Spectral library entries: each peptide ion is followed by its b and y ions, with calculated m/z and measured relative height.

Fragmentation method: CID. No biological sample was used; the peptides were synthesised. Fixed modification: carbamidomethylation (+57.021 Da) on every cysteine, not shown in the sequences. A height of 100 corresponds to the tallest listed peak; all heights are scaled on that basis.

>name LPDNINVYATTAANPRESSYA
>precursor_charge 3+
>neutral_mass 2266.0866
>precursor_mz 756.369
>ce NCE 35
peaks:
253.118 = 7 (y2)
340.150 = 3 (y3)
405.193 = 3 (y7²⁺)
440.214 = 2 (b4)
462.215 = 5 (y8²⁺)
497.733 = 5 (y9²⁺)
533.252 = 7 (y10²⁺)
553.298 = 5 (b5)
556.225 = 10 (y5)
583.775 = 29 (y11²⁺)
634.299 = 7 (y12²⁺)
667.341 = 12 (b6)
669.818 = 10 (y13²⁺)
712.326 = 34 (y6)
766.409 = 14 (b7)
800.884 = 9 (y15²⁺)
809.379 = 59 (y7)
856.442 = 26 (b16²⁺)
857.905 = 12 (y16²⁺)
914.447 = 5 (y17²⁺)
920.963 = 21 (b17²⁺)
923.422 = 50 (y8)
929.473 = 10 (b8)
964.479 = 53 (b18²⁺)
971.469 = 2 (y18²⁺)
994.459 = 52 (y9)
1000.510 = 38 (b9)
1007.995 = 100 (b19²⁺)
1028.982 = 5 (y19²⁺)
1065.496 = 14 (y10)
1089.527 = 7 (b20²⁺)
1101.557 = 9 (b10)
1166.544 = 5 (y11)
1202.605 = 2 (b11)
1273.642 = 3 (b12)
1338.628 = 3 (y13)
1344.679 = 3 (b13)

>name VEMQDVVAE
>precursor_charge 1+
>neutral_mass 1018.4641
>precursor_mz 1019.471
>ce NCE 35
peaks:
360.159 = 2 (b3)
488.217 = 6 (b4)
603.244 = 16 (b5)
660.320 = 4 (y6)
702.313 = 69 (b6)
791.360 = 9 (y7)
801.381 = 100 (b7)
872.418 = 83 (b8)

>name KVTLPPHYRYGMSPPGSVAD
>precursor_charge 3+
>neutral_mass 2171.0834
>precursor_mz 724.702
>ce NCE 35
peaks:
228.171 = 2 (b2)
304.150 = 2 (y3)
387.237 = 3 (b7²⁺)
442.302 = 3 (b4)
468.769 = 2 (b8²⁺)
539.355 = 3 (b5)
545.257 = 7 (y6)
546.819 = 7 (b9²⁺)
618.788 = 9 (y12²⁺)
628.351 = 8 (b10²⁺)
636.408 = 5 (b6)
642.309 = 27 (y7)
656.862 = 52 (b11²⁺)
700.319 = 3 (y13²⁺)
765.898 = 41 (b13²⁺)
773.467 = 2 (b7)
814.424 = 7 (b14²⁺)
862.951 = 5 (b15²⁺)
865.901 = 12 (y16²⁺)
891.461 = 5 (b16²⁺)
917.403 = 5 (y10)
922.443 = 3 (y17²⁺)
934.977 = 51 (b17²⁺)
936.530 = 9 (b8)
972.967 = 16 (y18²⁺)
984.512 = 100 (b18²⁺)
1020.030 = 14 (b19²⁺)
1022.501 = 35 (y19²⁺)
1080.467 = 2 (y11)

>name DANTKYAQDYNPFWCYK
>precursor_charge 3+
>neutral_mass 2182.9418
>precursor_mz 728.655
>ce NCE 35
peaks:
301.114 = 4 (b3)
310.176 = 4 (y2)
402.162 = 6 (b4)
450.707 = 78 (y6²⁺)
470.207 = 29 (y3)
504.225 = 7 (b9²⁺)
507.729 = 11 (y7²⁺)
530.257 = 8 (b5)
585.757 = 12 (b10²⁺)
589.260 = 9 (y8²⁺)
642.778 = 55 (b11²⁺)
646.774 = 6 (y9²⁺)
656.286 = 19 (y4)
691.305 = 9 (b12²⁺)
693.320 = 6 (b6)
710.803 = 36 (y10²⁺)
746.322 = 3 (y11²⁺)
764.357 = 10 (b7)
764.839 = 6 (b13²⁺)
803.354 = 5 (y5)
827.853 = 5 (y12²⁺)
857.878 = 12 (b14²⁺)
892.416 = 10 (b8)
900.407 = 100 (y6)
937.894 = 7 (b15²⁺)
942.425 = 7 (y14²⁺)
999.446 = 15 (y15²⁺)
1007.443 = 15 (b9)
1014.450 = 29 (y7)
1019.425 = 14 (b16²⁺)
1170.506 = 10 (b10)
1177.514 = 1 (y8)
1284.549 = 20 (b11)
1292.541 = 4 (y9)
1654.699 = 1 (y12)

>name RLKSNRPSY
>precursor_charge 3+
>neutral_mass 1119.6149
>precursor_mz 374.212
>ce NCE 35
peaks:
135.600 = 57 (b2²⁺)
182.081 = 70 (y1)
199.647 = 4 (b3²⁺)
243.163 = 13 (b4²⁺)
269.113 = 26 (y2)
270.192 = 30 (b2)
300.185 = 4 (b5²⁺)
318.659 = 26 (y5²⁺)
362.175 = 100 (y6²⁺)
366.166 = 48 (y3)
398.287 = 74 (b3)
426.222 = 9 (y7²⁺)
426.762 = 17 (b7²⁺)
470.278 = 65 (b8²⁺)
482.764 = 9 (y8²⁺)
522.267 = 78 (y4)
636.310 = 17 (y5)
723.342 = 17 (y6)

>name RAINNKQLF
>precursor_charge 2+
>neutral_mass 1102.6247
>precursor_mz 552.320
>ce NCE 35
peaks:
166.086 = 4 (y1)
228.146 = 4 (b2)
279.170 = 13 (y2)
341.230 = 18 (b3)
349.209 = 7 (b6²⁺)
382.208 = 2 (y6²⁺)
407.229 = 6 (y3)
413.238 = 26 (b7²⁺)
438.751 = 6 (y7²⁺)
455.272 = 26 (b4)
469.780 = 100 (b8²⁺)
474.269 = 2 (y8²⁺)
535.324 = 25 (y4)
569.315 = 21 (b5)
649.367 = 3 (y5)
697.410 = 66 (b6)
763.410 = 3 (y6)
825.469 = 28 (b7)
947.531 = 2 (y8)

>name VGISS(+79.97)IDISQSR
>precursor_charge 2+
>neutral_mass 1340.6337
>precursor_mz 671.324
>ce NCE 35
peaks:
262.151 = 9 (y2)
270.181 = 11 (b3)
353.180 = 1 (y6²⁺)
357.213 = 7 (b4)
390.210 = 11 (y3)
409.722 = 2 (y7²⁺)
477.242 = 69 (y4)
493.221 = 4 (y8²⁺)
524.212 = 3 (b5)
536.737 = 5 (y9²⁺)
590.326 = 29 (y5)
593.279 = 10 (y10²⁺)
621.790 = 100 (y11²⁺)
637.296 = 9 (b6)
705.353 = 56 (y6)
752.323 = 11 (b7)
818.437 = 15 (y7)
865.407 = 7 (b8)
952.439 = 2 (b9)
985.435 = 10 (y8)
1072.467 = 15 (y9)
1080.497 = 4 (b10)
1167.529 = 2 (b11)
1185.551 = 1 (y10)

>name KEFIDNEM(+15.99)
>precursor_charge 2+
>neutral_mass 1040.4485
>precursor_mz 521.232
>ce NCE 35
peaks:
166.053 = 29 (y1)
258.145 = 100 (b2)
295.096 = 23 (y2)
317.166 = 7 (b5²⁺)
374.187 = 2 (b6²⁺)
405.213 = 58 (b3)
409.139 = 39 (y3)
438.709 = 9 (b7²⁺)
633.324 = 48 (b5)
637.250 = 39 (y5)
747.367 = 30 (b6)
784.318 = 26 (y6)
876.410 = 81 (b7)
913.361 = 2 (y7)

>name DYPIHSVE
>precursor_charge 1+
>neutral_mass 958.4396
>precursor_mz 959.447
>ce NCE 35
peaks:
376.150 = 2 (b3)
471.220 = 24 (y4)
489.234 = 2 (b4)
584.304 = 2 (y5)
626.293 = 37 (b5)
681.357 = 59 (y6)
713.325 = 37 (b6)
812.394 = 100 (b7)
844.420 = 90 (y7)

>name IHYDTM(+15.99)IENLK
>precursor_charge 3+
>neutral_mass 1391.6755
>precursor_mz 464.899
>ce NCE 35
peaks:
147.113 = 1 (y1)
251.150 = 3 (b2)
260.197 = 2 (y2)
308.687 = 19 (y5²⁺)
315.648 = 2 (b5²⁺)
374.240 = 10 (y3)
382.205 = 34 (y6²⁺)
389.165 = 67 (b6²⁺)
414.214 = 3 (b3)
432.728 = 44 (y7²⁺)
445.707 = 31 (b7²⁺)
503.282 = 61 (y4)
510.229 = 6 (b8²⁺)
529.241 = 21 (b4)
567.250 = 4 (b9²⁺)
571.774 = 5 (y9²⁺)
616.366 = 100 (y5)
623.792 = 6 (b10²⁺)
630.288 = 18 (b5)
640.303 = 1 (y10²⁺)
763.402 = 2 (y6)
777.324 = 29 (b6)
890.408 = 1 (b7)

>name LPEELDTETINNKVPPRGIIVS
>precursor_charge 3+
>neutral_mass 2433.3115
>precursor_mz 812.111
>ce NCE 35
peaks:
322.708 = 1 (y6²⁺)
340.187 = 4 (b3)
419.761 = 3 (y8²⁺)
469.229 = 9 (b4)
582.313 = 5 (b5)
590.364 = 3 (y11²⁺)
644.409 = 3 (y6)
647.385 = 8 (y12²⁺)
697.340 = 12 (b6)
703.928 = 6 (y13²⁺)
741.462 = 16 (y7)
749.375 = 4 (b13²⁺)
754.451 = 14 (y14²⁺)
798.388 = 4 (b7)
798.909 = 17 (b14²⁺)
818.973 = 1 (y15²⁺)
838.515 = 100 (y8)
869.497 = 19 (y16²⁺)
895.962 = 1 (b16²⁺)
927.431 = 42 (b8)
937.583 = 25 (y9)
983.552 = 31 (y18²⁺)
1002.523 = 5 (b18²⁺)
1028.478 = 5 (b9)
1048.073 = 35 (y19²⁺)
1059.066 = 8 (b19²⁺)
1065.678 = 5 (y10)
1112.595 = 66 (y20²⁺)
1115.608 = 12 (b20²⁺)
1141.562 = 5 (b10)
1161.121 = 16 (y21²⁺)
1165.142 = 6 (b21²⁺)
1179.721 = 3 (y11)
1255.605 = 4 (b11)
1293.764 = 3 (y12)
1369.648 = 3 (b12)

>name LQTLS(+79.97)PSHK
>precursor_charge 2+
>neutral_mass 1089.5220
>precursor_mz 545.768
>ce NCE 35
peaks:
234.632 = 1 (y4²⁺)
242.150 = 49 (b2)
284.172 = 7 (y2)
318.131 = 2 (y5²⁺)
343.198 = 23 (b3)
371.204 = 12 (y3)
374.673 = 3 (y6²⁺)
425.197 = 4 (y7²⁺)
456.282 = 11 (b4)
468.257 = 8 (y4)
472.716 = 3 (b8²⁺)
489.226 = 16 (y8²⁺)
623.280 = 1 (b5)
635.255 = 33 (y5)
720.333 = 3 (b6)
748.339 = 34 (y6)
807.365 = 2 (b7)
849.387 = 100 (y7)
944.424 = 9 (b8)

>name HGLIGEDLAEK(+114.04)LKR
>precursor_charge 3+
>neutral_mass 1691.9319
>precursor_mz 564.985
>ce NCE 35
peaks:
175.119 = 13 (y1)
195.088 = 18 (b2)
211.132 = 1 (b4²⁺)
239.642 = 3 (b5²⁺)
303.214 = 13 (y2)
304.164 = 4 (b6²⁺)
308.172 = 14 (b3)
329.722 = 11 (y4²⁺)
394.243 = 12 (y5²⁺)
416.298 = 16 (y3)
418.219 = 5 (b8²⁺)
421.256 = 25 (b4)
429.761 = 22 (y6²⁺)
453.738 = 7 (b9²⁺)
478.277 = 13 (b5)
486.303 = 87 (y7²⁺)
518.259 = 14 (b10²⁺)
543.817 = 27 (y8²⁺)
607.320 = 11 (b6)
608.338 = 13 (y9²⁺)
636.849 = 28 (y10²⁺)
639.328 = 6 (b11²⁺)
658.436 = 25 (y4)
693.391 = 48 (y11²⁺)
695.870 = 5 (b12²⁺)
722.347 = 51 (b7)
749.933 = 45 (y12²⁺)
759.917 = 13 (b13²⁺)
778.444 = 100 (y13²⁺)
787.478 = 21 (y5)
835.431 = 14 (b8)
858.516 = 20 (y6)
906.468 = 9 (b9)
971.600 = 6 (y7)
1035.510 = 12 (b10)
1086.627 = 3 (y8)
1272.691 = 2 (y10)
1277.648 = 1 (b11)